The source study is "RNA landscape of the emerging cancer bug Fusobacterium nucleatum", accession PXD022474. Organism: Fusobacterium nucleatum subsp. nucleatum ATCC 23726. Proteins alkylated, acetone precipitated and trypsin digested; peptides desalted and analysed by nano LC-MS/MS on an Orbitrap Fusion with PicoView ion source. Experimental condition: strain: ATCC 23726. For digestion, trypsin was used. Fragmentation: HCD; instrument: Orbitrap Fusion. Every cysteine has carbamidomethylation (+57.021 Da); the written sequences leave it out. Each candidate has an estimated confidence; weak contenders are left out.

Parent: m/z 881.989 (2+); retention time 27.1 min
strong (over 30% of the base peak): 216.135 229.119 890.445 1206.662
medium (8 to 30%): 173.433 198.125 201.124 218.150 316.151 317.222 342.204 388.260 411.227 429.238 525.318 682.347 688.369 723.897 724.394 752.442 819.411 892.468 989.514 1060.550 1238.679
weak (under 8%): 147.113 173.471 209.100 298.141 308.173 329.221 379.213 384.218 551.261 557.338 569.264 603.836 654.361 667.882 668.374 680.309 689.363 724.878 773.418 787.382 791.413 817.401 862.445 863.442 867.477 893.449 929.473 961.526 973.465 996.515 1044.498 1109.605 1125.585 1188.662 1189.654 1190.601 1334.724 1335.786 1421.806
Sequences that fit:
- IDLSKPLEDNIHAVAK [99%]
PTMs: none | Theoretical neutral mass: 1761.9625 Da | Protein match: Fructose-1,6-bisphosphatase (glpX, D5RCD7) | Residues: 143-158
Matched peaks: 1206.662: y11; 216.135: internal-SK; 229.119: b2; 525.318: y5; 342.204: b3; 429.238: b4; 201.124: a2; 688.369: b12^2; 682.347: internal-PLEDNI; 724.394: b13^2 isotope; 1238.679: b11; 388.260: y4; 218.150: y2; 316.151: internal-DLS; 752.442: y7; 723.897: b13^2; 317.222: y3; 411.227: b4-H2O; 198.125: internal-SK-H2O; 867.477: y8; 603.836: y11^2; 569.264: internal-PLEDN; 1188.662: y11-H2O; 996.515: y9; 1109.605: y10; 308.173: internal-HAV; 329.221: internal-LSK; 147.113: y1; 1125.585: b10; 1334.724: y12; 298.141: internal-DLS-H2O; 773.418: b14^2; 667.882: y12^2; 1421.806: y13; 379.213: internal-HAVA; 557.338: b5